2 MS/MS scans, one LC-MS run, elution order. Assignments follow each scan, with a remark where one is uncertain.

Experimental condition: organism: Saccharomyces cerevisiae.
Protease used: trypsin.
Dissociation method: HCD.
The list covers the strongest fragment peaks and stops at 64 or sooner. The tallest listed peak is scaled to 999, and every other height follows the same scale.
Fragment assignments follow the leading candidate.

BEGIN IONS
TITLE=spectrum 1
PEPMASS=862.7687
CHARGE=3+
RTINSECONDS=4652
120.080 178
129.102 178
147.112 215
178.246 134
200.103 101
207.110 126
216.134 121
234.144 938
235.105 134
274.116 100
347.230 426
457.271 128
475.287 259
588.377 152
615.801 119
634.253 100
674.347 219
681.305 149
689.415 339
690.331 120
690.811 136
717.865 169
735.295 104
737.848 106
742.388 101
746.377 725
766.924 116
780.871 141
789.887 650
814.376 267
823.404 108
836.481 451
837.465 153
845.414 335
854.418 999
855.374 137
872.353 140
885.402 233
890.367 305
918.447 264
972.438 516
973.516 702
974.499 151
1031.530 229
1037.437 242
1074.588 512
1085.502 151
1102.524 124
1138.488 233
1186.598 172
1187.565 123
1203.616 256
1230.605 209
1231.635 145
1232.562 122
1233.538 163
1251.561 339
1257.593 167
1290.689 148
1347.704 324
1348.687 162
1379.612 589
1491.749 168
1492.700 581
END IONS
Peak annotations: no ion series assigned
Top hit: unidentified

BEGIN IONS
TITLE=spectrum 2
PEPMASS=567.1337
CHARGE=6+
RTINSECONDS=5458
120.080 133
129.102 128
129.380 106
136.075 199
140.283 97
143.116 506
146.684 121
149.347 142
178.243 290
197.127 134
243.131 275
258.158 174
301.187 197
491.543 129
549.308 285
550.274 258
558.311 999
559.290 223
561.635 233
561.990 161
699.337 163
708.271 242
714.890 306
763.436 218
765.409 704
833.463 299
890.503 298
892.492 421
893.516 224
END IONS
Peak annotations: no ion series assigned
Top hit: no confident match